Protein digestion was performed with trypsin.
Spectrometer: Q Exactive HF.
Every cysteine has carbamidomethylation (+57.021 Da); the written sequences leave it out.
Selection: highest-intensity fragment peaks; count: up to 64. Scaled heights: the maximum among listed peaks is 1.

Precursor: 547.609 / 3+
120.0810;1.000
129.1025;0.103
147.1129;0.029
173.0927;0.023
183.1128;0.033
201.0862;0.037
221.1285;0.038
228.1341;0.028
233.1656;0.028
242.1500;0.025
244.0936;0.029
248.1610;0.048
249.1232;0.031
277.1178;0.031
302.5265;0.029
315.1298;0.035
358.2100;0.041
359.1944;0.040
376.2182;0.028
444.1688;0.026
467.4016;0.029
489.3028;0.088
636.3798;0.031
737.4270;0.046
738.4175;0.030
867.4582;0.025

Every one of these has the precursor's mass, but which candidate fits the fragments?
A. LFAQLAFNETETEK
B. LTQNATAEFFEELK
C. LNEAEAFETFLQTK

C fits best. Matched b and y ions per candidate: 1 for A, 1 for B and 6 for C.

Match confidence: confident, 99%
Interpreted peaks: 120.0810 is imm(F), 129.1025 is y1-H2O, 489.3028 is y4, 248.1610 is y2, 737.4270 is y6, 358.2100 is y3-H2O, 359.1944 is y3-NH3, 221.1285 is int(TF-CO), 201.0862 is int(EA), 315.1298 is int(NEA), 277.1178 is int(FE), 249.1232 is int(TF), 147.1129 is y1, 244.0936 is int(NE), 228.1341 is b2, 376.2182 is y3, 242.1500 is int(LQ), 173.0927 is int(EA-CO)